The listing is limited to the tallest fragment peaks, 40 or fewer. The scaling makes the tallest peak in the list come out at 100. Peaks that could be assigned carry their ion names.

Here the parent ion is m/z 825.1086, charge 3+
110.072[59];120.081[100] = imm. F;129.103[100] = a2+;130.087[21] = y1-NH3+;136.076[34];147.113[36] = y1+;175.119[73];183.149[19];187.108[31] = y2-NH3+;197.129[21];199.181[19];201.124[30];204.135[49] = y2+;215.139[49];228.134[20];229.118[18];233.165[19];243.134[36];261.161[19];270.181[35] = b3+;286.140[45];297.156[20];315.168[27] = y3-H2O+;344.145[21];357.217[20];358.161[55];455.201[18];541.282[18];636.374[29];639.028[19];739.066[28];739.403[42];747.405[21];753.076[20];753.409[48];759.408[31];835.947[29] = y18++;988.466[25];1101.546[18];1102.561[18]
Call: GVIFSAVQGQGATSRPLGTAGLAEGK isolated at M+1
Conf.: 25%
Close rivals: GVIFSAVQ(deam)GQGATSRPLGTAGLAEGK [25%]
Deamidation and a 13C precursor both add about 1 Da.
Neutral mass: 2472.304 Da (M+1 peak)

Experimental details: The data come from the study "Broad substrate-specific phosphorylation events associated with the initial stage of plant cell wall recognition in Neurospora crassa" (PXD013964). The sample was taken from Neurospora crassa. Proteins were proteolysed with trypsin. Which instrument? Q Exactive.